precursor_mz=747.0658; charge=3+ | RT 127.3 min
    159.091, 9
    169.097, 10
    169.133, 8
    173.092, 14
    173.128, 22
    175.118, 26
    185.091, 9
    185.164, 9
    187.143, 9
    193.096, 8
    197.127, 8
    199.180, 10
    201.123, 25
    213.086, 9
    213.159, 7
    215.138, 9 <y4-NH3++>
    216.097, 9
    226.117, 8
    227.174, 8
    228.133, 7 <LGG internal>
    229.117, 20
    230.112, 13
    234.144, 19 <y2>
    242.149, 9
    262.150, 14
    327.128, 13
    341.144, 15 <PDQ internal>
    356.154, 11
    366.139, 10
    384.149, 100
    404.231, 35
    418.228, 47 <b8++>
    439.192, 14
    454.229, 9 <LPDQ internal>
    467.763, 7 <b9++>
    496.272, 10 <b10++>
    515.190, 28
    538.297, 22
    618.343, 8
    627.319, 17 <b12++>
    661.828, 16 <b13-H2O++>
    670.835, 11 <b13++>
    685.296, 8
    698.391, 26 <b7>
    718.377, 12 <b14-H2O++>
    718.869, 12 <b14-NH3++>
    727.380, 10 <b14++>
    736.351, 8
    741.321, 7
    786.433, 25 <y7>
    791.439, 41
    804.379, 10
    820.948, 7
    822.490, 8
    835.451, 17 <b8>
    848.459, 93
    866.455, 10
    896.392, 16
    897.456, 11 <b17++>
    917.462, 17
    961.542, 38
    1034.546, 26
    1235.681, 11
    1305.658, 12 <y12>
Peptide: RNLSLGGHVGFDSLPDQLVSK - 90%
Formula: C98H159N29O31; Error: -0.0 ppm; Intensity explained: 27%; Bond coverage: 9 of 20; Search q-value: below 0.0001; Residues the ladder does not order: R1-G7, F11-D12, P15-Q17, L18-V19, S20-K21

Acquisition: The sample was taken from Sparus aurata. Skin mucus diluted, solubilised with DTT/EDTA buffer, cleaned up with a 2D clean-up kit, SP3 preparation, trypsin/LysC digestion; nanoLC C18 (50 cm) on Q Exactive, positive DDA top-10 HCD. Proteins were proteolysed with trypsin. Measured on Q Exactive.